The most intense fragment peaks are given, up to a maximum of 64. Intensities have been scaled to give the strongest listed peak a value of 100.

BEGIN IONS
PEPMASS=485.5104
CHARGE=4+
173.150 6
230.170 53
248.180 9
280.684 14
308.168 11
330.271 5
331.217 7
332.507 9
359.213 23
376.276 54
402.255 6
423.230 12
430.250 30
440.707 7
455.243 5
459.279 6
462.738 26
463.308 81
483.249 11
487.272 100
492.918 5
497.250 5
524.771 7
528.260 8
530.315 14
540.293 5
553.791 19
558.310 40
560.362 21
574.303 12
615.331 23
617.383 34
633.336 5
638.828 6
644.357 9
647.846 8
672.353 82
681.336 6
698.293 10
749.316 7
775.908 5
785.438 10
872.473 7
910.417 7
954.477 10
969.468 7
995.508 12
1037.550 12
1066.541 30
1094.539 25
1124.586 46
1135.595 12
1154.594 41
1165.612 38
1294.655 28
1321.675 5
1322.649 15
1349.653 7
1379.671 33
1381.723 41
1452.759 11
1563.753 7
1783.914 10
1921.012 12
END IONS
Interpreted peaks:
230.170  whole tag
280.684  y(3)^2+
331.217  a(1)
359.213  b(1)
376.276  y(1)
402.255  a(2)
430.250  b(2)
459.279  a(3)
463.308  y(2)
487.272  b(3)
530.315  a(4)
540.293  b(4)-18
558.310  b(4)
560.362  y(3)
615.331  b(5)
617.383  y(4)
644.357  a(6)
672.353  b(6)
785.438  b(7)
872.473  b(8)
954.477  y(7)
1154.594  y(9)
1294.655  a(12)
1322.649  b(12)
1379.671  b(13)
1381.723  y(12)
1452.759  y(13)
1563.753  b(15)
Match: [TMT6plex]-EAGAGGLSIAVEGPSK[TMT6plex] with a calcium ion in place of two protons (+37.947 Da) (unlocalised)
Estimated confidence: strong, 90%
Close rivals: none
Precursor neutral mass: 1938.012 Da

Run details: The biological material was derived from Canis lupus familiaris. The sample: strain: MDCK-II. Digestion of the proteins employed trypsin. The data come from Orbitrap Fusion Lumos.